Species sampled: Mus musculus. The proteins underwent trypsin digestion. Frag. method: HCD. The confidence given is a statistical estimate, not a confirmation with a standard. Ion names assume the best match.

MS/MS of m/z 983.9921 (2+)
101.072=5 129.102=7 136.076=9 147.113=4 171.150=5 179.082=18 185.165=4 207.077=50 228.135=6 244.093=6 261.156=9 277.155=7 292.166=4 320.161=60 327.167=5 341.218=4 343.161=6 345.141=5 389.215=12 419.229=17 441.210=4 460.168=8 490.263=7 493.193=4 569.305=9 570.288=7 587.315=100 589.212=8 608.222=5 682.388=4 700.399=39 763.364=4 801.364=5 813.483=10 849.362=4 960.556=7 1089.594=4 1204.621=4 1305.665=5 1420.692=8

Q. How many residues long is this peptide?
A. A total of 17 residues.

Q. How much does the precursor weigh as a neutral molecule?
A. 1965.970 Da, i.e. (m/z − 1.00728) × 2.

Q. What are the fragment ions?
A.
101.072: imm Q
129.102: y1-H2O
136.076: imm Y
147.113: y1
179.082: a1
207.077: b1
228.135: int VQ
244.093: int QD
261.156: y2
292.166: a2
320.161: b2
327.167: int PTGA
341.218: int LVQ
343.161: int VQD
345.141: int QDT
389.215: y4
419.229: b3
441.210: int PTGAN
460.168: int QDTD
490.263: y5
493.193: int TDEF
569.305: y6-H2O
570.288: y6-NH3
587.315: y6
682.388: y7-H2O
700.399: y7
763.364: b6
813.483: y8
960.556: y9
1089.594: y10
1204.621: y11
1305.665: y12
1420.692: y13

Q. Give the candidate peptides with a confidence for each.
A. [Carbamyl]-YLVQDTDEFILPTGANK, probability 90%

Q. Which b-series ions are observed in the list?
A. b1, b2, b3 and b6.

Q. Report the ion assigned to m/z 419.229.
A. The signal at m/z 419.229 is annotated b3: the first 3 residues (YLV), charge 1+.

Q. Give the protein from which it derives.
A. Mitochondrial import inner membrane translocase subunit Tim23 (Timm23, Q9WTQ8), residues 52 to 68.